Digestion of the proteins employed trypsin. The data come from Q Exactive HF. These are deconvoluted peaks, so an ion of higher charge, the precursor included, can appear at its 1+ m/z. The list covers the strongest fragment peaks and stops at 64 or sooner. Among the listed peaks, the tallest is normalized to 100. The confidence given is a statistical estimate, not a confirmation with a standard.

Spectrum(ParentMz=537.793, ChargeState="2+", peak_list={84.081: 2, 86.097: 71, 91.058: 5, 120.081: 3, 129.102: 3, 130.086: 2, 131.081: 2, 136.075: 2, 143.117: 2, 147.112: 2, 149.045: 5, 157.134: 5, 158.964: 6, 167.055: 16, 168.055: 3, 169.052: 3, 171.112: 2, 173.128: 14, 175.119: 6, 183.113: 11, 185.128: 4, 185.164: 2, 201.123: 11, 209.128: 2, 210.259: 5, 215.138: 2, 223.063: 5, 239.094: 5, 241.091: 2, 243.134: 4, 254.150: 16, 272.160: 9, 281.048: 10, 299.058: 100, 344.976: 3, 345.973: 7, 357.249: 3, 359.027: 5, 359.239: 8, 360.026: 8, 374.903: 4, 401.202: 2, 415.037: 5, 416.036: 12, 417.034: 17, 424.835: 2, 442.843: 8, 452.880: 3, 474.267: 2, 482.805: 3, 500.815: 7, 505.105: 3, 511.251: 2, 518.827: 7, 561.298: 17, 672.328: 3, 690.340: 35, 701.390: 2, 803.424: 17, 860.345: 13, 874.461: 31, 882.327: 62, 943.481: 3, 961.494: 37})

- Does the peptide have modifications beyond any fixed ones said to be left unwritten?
  No.

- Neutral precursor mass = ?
  Take the m/z, subtract 1.00728, multiply what remains by 2, and you get 1073.571 Da.

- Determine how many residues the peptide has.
  The peptide has 10 residues.

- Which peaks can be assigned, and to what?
  175.119: y1
359.239: y3
474.267: y4
561.298: y5
690.340: y6
803.424: y7
874.461: y8
961.494: y9
201.123: b2
272.160: b3
672.328: y6-H2O
943.481: y9-H2O
183.113: b2-H2O
254.150: b3-H2O
173.128: a2
157.134: int. AL-CO
185.128: int. AL
215.138: int. LE-CO
243.134: int. LE
401.202: int. SALE
86.097: L/I immonium

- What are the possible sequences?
  - ISALESDLAR - secure, 99%

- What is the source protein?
  Uncharacterized protein (NVIE_010770, A0A060HF91), residues 265 to 274.

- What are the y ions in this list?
  y1, y3, y4, y5, y6, y7, y8 and y9.

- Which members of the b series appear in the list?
  b2 and b3.

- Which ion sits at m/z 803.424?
  The ion at m/z 803.424 is y7, corresponding to the last 7 residues (LESDLAR), charge 1+.